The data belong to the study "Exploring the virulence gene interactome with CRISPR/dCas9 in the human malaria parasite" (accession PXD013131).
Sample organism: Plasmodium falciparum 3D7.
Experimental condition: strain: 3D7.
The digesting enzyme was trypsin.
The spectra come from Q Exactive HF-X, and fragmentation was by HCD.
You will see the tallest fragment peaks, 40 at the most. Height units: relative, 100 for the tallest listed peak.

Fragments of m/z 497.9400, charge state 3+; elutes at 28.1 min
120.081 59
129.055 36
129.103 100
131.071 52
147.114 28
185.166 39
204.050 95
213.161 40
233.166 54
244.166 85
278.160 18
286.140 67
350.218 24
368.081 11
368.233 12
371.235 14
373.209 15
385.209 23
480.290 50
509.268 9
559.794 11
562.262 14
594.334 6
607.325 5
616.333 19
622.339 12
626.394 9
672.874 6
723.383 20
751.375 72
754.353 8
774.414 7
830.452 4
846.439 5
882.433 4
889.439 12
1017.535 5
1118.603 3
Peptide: FILTKDDASKPEK (confidence 98%)
Elemental formula: C67H110N16O22
Explained intensity: 31%
Observed mass: 1490.798 Da
Labelled peaks: 147.114 y1 | 373.209 y3 | 774.414 y7 | 889.439 y8 | 1017.535 y9 | 509.268 y9++ | 559.794 y10++ | 616.333 y11++ | 672.874 y12++ | 129.103 y1-H2O | 607.325 y11-H2O++ | 233.166 a2 | 120.081 F immonium